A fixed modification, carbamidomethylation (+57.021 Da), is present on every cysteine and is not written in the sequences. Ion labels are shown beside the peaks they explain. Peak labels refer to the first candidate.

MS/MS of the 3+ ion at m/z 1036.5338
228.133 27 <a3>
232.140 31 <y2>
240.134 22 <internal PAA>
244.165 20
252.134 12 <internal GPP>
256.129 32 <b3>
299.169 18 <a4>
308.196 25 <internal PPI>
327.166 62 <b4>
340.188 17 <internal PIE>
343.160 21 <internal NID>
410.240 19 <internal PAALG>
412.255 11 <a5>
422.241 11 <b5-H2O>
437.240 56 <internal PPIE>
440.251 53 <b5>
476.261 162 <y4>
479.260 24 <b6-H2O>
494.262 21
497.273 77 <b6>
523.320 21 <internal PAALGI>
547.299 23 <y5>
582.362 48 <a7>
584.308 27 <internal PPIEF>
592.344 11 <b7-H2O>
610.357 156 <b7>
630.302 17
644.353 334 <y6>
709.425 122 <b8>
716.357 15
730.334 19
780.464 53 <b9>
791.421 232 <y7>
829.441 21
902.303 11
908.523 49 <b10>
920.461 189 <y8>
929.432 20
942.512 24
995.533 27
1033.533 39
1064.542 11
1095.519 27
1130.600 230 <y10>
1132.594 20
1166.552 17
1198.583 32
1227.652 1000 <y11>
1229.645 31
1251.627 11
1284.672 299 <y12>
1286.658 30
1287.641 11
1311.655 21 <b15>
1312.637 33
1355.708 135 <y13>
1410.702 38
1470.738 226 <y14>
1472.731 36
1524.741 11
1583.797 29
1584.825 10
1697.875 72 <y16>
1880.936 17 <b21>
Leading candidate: SPAALGIVAQSSN[Deamidated]GGVNIDAGPPIEFPAPFGR, 90%
PTMs: deamidation on N13 | Molecular formula: C139H215N37O44 | Theoretical neutral mass: 3106.5724 Da | Error: +2.3 ppm | Intensity explained: 87% | Backbone bonds with an ion: 21 of 31 | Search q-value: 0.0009 | Protein: ATP citrate synthase (acl2, A0A8S8ZNP2) | Location: 265-296 | Taxon: Sordaria macrospora | Residues the ladder does not order: S1-A3, S11-G15, N17-I18, P23-I24, P29-F30, G31-R32

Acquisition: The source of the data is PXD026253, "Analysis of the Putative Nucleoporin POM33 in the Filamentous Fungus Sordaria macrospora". The sample material stems from Sordaria macrospora. Recorded for this sample: material: mycelium; medium: biomalt maize medium (BMM), liquid; time: 3 days growth; extract: anti-TagRFP-T pulldown, in-gel tryptic digest. Enzyme: trypsin. The peptides were measured on Q Exactive HF. Multiply charged fragments may be listed at their singly charged m/z, since the data were charge-deconvoluted.